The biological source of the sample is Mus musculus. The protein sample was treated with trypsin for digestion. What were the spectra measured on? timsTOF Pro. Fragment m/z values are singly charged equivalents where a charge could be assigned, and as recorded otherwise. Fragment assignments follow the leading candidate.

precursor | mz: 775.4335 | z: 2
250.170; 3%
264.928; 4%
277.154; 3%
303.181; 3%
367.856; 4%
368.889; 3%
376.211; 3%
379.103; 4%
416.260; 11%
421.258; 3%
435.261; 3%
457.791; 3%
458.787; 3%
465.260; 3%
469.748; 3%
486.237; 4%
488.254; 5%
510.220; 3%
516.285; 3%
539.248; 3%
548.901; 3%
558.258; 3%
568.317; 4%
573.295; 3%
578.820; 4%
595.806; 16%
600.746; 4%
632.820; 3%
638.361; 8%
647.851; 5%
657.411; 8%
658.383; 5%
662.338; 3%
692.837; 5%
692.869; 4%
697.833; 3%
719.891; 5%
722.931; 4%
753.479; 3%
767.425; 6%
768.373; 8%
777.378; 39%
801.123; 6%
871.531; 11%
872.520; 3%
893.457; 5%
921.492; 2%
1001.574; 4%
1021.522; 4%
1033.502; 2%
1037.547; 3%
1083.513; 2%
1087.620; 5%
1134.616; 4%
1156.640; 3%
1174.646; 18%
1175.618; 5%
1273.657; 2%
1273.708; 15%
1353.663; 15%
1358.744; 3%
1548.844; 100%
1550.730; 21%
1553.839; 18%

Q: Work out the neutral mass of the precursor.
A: 1548.852 Da, i.e. (m/z − 1.00728) × 2.

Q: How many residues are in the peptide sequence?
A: Length: 12 residues.

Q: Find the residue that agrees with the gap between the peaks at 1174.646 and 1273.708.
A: Observed 99.062, residue mass 99.068, matched to valine (V).

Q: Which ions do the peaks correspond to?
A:
303.181 y2 +QR
416.260 y3 +I
657.411 y5 +QL
871.531 y6 +K(hib)
1087.620 y8 +SE
1174.646 y9 +S
1273.708 y10 +V
277.154 b2 +LY
893.457 b7
1021.522 b8 +Q
1134.616 b9 +L
1156.640 y9-H2O
578.820 y9-H2O++
1358.744 b11-NH3

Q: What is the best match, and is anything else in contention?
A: LYVSSEK(hib)QLIQR (very likely, 90%)

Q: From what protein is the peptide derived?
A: GTPase-activating protein and VPS9 domain-containing protein 1 (Gapvd1, Q6PAR5), residues 18 to 29.